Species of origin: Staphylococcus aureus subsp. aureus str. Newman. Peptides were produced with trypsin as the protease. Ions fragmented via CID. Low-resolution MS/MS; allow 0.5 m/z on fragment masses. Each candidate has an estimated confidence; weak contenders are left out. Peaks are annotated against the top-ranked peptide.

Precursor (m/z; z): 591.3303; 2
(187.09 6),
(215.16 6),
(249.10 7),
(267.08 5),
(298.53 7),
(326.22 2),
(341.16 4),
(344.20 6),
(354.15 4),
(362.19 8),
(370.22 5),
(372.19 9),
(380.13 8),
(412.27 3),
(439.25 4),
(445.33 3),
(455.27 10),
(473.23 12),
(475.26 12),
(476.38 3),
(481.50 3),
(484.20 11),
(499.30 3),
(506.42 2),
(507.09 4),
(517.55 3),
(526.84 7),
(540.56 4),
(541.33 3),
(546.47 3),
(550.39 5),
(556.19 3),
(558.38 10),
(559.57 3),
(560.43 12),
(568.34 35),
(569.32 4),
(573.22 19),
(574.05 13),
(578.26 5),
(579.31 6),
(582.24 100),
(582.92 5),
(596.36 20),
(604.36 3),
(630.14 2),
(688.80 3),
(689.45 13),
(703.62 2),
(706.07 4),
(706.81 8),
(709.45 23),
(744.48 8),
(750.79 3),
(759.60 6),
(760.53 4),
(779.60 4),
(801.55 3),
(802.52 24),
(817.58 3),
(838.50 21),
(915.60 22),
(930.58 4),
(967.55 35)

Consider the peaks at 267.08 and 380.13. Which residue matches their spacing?
With a residue mass of 113.08, leucine or isoleucine (L/I) matches the gap of 113.05.

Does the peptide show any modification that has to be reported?
None to report.

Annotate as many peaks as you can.
ion	m/z
y5	560.43
y6	689.45
y7	802.52
y8	915.60
y9^2	526.84
b2	267.08
b3	380.13
b2-H2O	249.10
b3-H2O	362.19
b4-H2O	475.26
b5-H2O	604.36
b8-H2O	930.58
prec-H2O^2	582.24
b4-H2O isotope	476.38

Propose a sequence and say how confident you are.
1. EHIIENVISK: 99%

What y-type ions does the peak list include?
y5, y6, y7, y8 and y9.